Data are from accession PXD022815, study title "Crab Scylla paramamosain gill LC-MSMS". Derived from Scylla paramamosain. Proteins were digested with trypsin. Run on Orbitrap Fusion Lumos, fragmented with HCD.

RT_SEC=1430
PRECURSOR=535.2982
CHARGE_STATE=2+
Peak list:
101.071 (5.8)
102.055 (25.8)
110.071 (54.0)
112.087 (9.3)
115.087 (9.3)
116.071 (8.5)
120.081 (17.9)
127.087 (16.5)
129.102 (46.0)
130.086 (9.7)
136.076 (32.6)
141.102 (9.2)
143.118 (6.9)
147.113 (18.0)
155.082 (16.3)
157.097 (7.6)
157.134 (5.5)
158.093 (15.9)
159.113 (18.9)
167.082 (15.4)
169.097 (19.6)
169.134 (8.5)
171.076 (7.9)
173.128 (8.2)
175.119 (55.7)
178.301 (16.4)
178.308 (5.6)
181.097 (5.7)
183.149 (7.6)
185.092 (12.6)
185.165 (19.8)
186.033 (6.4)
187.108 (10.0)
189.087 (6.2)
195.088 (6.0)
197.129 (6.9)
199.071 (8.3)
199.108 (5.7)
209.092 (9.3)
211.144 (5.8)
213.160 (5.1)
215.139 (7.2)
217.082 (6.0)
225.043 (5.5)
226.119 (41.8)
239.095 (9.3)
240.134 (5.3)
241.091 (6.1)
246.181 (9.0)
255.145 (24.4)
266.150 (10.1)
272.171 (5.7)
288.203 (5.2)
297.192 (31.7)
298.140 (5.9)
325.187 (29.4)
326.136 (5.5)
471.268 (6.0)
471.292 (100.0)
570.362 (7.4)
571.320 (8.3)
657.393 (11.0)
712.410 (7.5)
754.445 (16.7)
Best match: VSEPSVPGAVK
Reliability: 99%
Modified residues: none
Molecular formula: C47H80N12O16
Calculated mass: 1068.5815 Da
Precursor error: +0.3 ppm
Backbone bonds with an ion: 7 of 10
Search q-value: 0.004
Precursor neutral mass: 1068.582 Da
Specificity: one end was not made by the enzyme
Ion assignments: 471.292 (y5); 129.102 (y1-18); 226.119 (int(PGA)); 325.187 (int(VPGA)); 102.055 (Imm-E); 169.097 (b2-18); 159.113 (a2); 147.113 (y1); 754.445 (y8); 657.393 (y7); 187.108 (b2); 130.086 (y1-17); 246.181 (y2); 570.362 (y6); 298.140 (b3-18)